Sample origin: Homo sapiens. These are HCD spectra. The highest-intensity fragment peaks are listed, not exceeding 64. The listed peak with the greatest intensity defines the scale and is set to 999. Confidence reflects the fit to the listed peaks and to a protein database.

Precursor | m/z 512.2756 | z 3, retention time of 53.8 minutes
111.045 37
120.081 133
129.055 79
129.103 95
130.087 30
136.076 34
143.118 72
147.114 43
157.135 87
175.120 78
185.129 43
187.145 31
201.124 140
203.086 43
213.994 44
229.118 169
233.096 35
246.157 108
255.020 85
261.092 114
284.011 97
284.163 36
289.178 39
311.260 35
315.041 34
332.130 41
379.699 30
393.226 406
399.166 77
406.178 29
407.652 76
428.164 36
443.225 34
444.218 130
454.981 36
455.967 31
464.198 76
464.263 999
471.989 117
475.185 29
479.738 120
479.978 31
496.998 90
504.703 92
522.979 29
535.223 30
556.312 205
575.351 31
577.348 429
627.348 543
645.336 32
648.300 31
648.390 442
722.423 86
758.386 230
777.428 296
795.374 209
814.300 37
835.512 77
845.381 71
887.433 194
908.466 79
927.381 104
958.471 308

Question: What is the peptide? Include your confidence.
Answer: KDAAGIAMEAIAFAR [99%]

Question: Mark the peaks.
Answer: {"imm F": 120.081, "internal-IA-CO": 157.135, "y1": 175.120, "internal-IA": 185.129, "internal-AM": 203.086, "internal-ME-CO": 233.096, "y2": 246.157, "internal-ME": 261.092, "y5++": 289.178, "internal-AME": 332.130, "b8++": 379.699, "y3": 393.226, "b5": 443.225, "b9++": 444.218, "y4": 464.263, "b10++": 479.738, "b6": 556.312, "y5": 577.348, "b7": 627.348, "b13++": 645.336, "y6": 648.390, "b8": 758.386, "y7": 777.428, "b9": 887.433, "y8": 908.466, "b10": 958.471}

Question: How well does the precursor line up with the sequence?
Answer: A theoretical m/z of 512.2731 puts the error at +5.0 ppm.

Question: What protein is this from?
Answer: Signal recognition particle receptor subunit alpha (SRPRA, P08240), residues 496 to 510.